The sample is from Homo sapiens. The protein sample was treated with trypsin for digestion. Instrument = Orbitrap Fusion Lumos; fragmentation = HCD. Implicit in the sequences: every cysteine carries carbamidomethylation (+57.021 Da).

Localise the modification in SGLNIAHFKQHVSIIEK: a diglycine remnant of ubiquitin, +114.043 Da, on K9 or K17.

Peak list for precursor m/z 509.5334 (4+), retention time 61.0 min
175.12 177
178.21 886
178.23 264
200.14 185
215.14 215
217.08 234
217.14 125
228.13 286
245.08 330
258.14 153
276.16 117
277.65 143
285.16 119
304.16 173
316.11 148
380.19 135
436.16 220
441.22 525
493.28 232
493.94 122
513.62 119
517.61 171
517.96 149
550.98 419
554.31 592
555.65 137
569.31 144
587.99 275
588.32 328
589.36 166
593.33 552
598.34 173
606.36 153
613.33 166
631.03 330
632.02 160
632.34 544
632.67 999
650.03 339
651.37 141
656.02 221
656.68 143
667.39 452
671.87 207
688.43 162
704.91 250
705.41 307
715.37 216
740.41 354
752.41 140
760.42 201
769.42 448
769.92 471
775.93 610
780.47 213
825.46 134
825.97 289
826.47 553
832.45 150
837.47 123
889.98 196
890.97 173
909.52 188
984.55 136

The site that agrees with y2 at 276.16, y5 at 589.36 and y6 at 688.43 is K9 and not K17. Modified at K9: SGLNIAHFK[GG]QHVSIIEK.

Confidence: 99%
Peak assignments: 276.16 [y2] | 589.36 [y5] | 688.43 [y6] | 598.34 [y9(2+)] | 671.87 [y10(2+)] | 740.41 [y11(2+)] | 493.94 [y11(3+)] | 775.93 [y12(2+)] | 517.61 [y12(3+)] | 832.45 [y13(2+)] | 593.33 [y14(3+)] | 631.03 [y15(3+)] | 650.03 [y16(3+)] | 258.14 [b3] | 715.37 [b12-NH3(2+)] | 285.16 [internal-GLN]